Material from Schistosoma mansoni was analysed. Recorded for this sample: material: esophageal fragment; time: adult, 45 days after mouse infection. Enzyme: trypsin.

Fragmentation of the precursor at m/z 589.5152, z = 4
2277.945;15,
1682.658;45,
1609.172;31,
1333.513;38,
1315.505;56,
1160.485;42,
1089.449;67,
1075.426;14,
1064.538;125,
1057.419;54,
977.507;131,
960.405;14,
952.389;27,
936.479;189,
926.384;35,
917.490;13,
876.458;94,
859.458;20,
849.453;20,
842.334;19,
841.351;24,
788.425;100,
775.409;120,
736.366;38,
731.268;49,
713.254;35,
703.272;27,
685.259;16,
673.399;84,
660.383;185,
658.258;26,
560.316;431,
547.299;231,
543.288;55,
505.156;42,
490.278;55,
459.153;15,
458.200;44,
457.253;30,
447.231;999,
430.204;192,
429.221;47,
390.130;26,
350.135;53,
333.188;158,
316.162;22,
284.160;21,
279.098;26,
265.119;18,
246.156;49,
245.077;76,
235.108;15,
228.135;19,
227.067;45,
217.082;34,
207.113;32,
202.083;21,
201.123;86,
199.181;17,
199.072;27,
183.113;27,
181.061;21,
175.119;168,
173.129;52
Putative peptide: EDYDAHKTDEEYADLLNSAR
Reliability: near certain, 99%
Mods: none
Chemical formula: C99H147N27O40
Monoisotopic mass: 2354.0299 Da
Error: +0.8 ppm
Explained intensity: 63%
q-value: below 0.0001
Measured neutral mass: 2354.032 Da
Order not shown by the fragments: E1-D2, Y3-H6, K7-T8
Fragment matches:
y1	175.12
int NS	202.08
int YA-CO	207.11
a2	217.08
b2-H2O	227.07
int LN	228.14
int YA	235.11
b2	245.08
y2	246.16
int DY	279.10
y3-NH3	316.16
y3	333.19
int YDA	350.14
b3-H2O	390.13
y4-H2O	429.22
y4-NH3	430.20
y4	447.23
b4-H2O	505.16
y5-NH3	543.29
y5	560.32
b11-H2O++	658.26
y6	673.40
a6	703.27
b6-H2O	713.25
b6	731.27
y7	788.43
b7-H2O	841.35
b7-NH3	842.33
y8	859.46
b8	960.41
b9-H2O	1057.42
b9	1075.43
b11-H2O	1315.51
b11	1333.51
b14	1682.66